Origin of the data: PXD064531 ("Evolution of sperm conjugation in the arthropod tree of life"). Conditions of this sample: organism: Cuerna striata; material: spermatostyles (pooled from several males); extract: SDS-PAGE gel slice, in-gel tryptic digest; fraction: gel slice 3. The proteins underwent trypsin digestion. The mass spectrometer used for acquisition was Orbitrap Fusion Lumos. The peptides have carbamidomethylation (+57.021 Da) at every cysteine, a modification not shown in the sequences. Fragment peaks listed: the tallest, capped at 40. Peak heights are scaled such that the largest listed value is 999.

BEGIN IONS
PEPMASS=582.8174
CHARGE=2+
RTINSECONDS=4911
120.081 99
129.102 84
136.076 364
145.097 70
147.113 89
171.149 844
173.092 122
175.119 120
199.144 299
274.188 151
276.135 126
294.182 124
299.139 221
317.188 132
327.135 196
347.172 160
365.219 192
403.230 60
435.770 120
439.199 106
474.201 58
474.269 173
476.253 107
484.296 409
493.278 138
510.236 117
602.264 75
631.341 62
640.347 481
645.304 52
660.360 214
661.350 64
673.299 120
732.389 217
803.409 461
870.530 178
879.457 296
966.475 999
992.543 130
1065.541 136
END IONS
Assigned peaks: 175.119 is y1 +R, 274.188 is y2 +V, 631.341 is y5 +ELD, 732.389 is y6 +T, 879.457 is y7 +F, 992.543 is y8 +L, 173.092 is b2 +TA, 145.097 is a2, 120.081 is imm(F)
Peptide: TALFTELDVR [confident, 99%]
PTMs: none | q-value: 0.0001 | Protein match: Uncharacterized protein (g.27803, A0A1B6GI07) | Measured neutral mass: 1163.620 Da | Order not fixed by the main ion series: T1-A2, E6-D8
Probable second peptide in the scan: VVYYFQAFK, 2+, precursor 582.81. Ions: 147.113 is y1, 199.144 is b2, 294.182 is y2, 365.219 is y3, 493.278 is y4, 640.347 is y5, 803.409 is y6, 966.475 is y7, 1065.541 is y8